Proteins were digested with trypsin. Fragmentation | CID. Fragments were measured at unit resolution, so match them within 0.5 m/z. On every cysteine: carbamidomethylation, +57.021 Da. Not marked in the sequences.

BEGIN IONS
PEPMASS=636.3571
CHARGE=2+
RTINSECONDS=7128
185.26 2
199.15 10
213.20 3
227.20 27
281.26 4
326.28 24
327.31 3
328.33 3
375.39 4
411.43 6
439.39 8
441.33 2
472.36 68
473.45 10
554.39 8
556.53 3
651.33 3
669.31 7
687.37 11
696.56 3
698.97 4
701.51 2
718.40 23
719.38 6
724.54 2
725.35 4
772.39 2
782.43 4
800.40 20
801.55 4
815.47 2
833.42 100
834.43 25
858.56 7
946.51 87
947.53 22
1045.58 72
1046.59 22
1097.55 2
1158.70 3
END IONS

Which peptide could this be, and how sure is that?
ILVIDDMPSIR, probability 99%

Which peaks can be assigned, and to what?
a2	199.15
b2	227.20
b3	326.28
y3	375.39
a4	411.43
b4	439.39
y4	472.36
y4 M+1	473.45
b5	554.39
b6-H2O	651.33
b6	669.31
y6	718.40
y6 M+1	719.38
a7	772.39
b7-H2O	782.43
b7	800.40
b7 M+1	801.55
y7-H2O	815.47
y7	833.42
y7 M+1	834.43
y8	946.51
y8 M+1	947.53
y9	1045.58
y9 M+1	1046.59
b10	1097.55
y10	1158.70

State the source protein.
Response regulatory domain-containing protein (AZI86_15495, A0A150WHU6, Bdellovibrio bacteriovorus), residues 8 to 18; the same sequence is also encoded elsewhere (other genes: 3).